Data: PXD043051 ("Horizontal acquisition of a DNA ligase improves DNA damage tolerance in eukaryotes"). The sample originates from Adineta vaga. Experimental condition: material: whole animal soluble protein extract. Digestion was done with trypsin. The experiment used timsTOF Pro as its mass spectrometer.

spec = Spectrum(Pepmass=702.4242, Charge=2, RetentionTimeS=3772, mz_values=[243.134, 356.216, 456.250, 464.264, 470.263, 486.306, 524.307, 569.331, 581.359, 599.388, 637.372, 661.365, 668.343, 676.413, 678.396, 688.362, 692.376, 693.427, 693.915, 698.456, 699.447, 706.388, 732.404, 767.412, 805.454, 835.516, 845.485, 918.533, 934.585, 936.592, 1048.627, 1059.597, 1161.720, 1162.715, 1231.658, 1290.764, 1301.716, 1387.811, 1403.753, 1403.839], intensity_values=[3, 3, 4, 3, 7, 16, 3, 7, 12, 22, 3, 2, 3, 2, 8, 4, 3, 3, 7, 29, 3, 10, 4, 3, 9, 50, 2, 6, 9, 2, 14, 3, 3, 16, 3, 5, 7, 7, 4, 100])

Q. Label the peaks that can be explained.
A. y4 = 486.31; y5 +L = 599.39; y6 +V = 698.46; y7 +H = 835.52; y8 +V = 934.59; y9 +N = 1048.63; y10 +L = 1161.72; y10++ = 581.36; y11 +E = 1290.76; b2 +LE = 243.13; b3 +L = 356.22; b4 +N = 470.26; b5 +V = 569.33; b6 +H = 706.39; b7 +V = 805.45; b8 +L = 918.53; y11-NH3++ = 637.37; a6 = 678.40; prec-NH3++ = 693.92; prec = 1403.84; internal LNVH = 464.26

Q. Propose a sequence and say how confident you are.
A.
1) LELNVHVLPITR (0.99)

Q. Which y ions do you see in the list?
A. y4, y5, y6, y7, y8, y9, y10 and y11.